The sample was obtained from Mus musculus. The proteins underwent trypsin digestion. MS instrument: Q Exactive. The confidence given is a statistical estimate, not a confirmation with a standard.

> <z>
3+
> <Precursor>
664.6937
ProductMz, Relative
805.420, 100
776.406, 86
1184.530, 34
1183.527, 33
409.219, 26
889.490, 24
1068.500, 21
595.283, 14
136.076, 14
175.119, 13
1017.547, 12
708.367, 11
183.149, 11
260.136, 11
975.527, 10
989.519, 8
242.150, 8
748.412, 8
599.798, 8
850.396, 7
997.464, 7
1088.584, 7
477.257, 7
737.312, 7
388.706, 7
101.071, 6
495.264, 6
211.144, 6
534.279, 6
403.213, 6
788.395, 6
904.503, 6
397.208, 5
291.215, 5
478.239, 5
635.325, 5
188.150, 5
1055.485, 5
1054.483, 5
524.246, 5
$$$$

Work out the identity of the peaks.
* 175.119 = y1
* 409.219 = y3
* 524.246 = y4
* 595.283 = y5
* 708.367 = y6
* 805.420 = y7
* 403.213 = y7^2
* 975.527 = y9
* 477.257 = b3
* 534.279 = b4
* 776.406 = b6
* 889.490 = b7
* 1017.547 = b8
* 1088.584 = b9
* 788.395 = y7-17
* 748.412 = a6
* 183.149 = internal PL-28
* 211.144 = internal PL
* 242.150 = internal LQ
* 397.208 = internal PLAD
* 101.071 = Q immonium

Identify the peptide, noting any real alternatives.
(+144.10)-QGFGELLQAVPLADSFR
Probability correct: 0.99